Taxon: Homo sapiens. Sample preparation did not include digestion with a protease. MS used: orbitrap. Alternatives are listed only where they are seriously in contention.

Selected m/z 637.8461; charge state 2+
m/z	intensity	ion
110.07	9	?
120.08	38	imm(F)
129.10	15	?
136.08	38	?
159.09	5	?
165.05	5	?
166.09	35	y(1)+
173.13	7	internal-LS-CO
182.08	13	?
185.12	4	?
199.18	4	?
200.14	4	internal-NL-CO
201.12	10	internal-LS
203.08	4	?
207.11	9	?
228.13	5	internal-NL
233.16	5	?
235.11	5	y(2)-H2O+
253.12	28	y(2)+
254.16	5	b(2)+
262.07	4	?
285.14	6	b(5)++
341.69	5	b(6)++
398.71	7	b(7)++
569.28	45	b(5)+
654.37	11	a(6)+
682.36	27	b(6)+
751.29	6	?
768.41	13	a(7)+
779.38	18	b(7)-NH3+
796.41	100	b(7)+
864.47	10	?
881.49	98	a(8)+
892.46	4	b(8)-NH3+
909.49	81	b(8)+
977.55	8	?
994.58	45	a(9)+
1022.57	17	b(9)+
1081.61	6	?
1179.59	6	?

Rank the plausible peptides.
  RPSNNLNLLSF (0.99)

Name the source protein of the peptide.
Bifunctional 3'-5' exonuclease/ATP-dependent helicase WRN (WRN, Q14191), residues 310 to 320.

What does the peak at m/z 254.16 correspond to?
m/z 254.16: b(2)+, the first 2 residues (RP), charge 1+.